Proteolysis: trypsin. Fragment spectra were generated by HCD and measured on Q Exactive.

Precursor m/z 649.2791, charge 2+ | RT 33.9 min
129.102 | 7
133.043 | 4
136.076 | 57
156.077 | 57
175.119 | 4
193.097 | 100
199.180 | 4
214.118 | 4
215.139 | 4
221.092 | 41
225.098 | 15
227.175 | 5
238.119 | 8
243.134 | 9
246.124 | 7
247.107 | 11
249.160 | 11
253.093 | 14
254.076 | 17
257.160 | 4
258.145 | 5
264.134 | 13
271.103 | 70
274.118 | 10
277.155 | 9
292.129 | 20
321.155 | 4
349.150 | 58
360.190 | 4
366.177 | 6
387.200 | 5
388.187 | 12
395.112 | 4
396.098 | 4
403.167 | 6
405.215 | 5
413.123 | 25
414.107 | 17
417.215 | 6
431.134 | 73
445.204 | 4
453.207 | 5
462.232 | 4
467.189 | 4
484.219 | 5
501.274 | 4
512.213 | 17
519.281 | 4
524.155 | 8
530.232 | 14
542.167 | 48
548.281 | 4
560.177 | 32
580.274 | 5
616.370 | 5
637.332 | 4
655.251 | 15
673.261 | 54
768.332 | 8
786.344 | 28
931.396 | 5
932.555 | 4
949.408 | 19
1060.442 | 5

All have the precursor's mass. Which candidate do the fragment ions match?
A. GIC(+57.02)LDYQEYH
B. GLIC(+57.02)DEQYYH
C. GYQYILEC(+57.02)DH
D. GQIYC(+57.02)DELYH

GYQYILEC(+57.02)DH (C).

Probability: 99%
Assignments: [(133.043, "immonium C(cam)"), (136.076, "immonium Y"), (156.077, "y1"), (193.097, "a2"), (199.180, "internal IL-CO"), (215.139, "internal LE-CO"), (221.092, "b2"), (227.175, "internal IL"), (243.134, "internal LE"), (249.160, "internal YI-CO"), (253.093, "y2-H2O"), (264.134, "internal YQ-CO"), (271.103, "y2"), (277.155, "internal YI"), (292.129, "internal YQ"), (321.155, "a3"), (349.150, "b3"), (403.167, "internal LEC(+57.02)"), (405.215, "internal QYI"), (413.123, "y3-H2O"), (431.134, "y3"), (484.219, "a4"), (512.213, "b4"), (519.281, "internal YILE"), (530.232, "y8-H2O²⁺"), (542.167, "y4-H2O"), (560.177, "y4"), (655.251, "y5-H2O"), (673.261, "y5"), (768.332, "y6-H2O"), (786.344, "y6"), (931.396, "y7-H2O"), (949.408, "y7"), (1060.442, "y8-NH3")]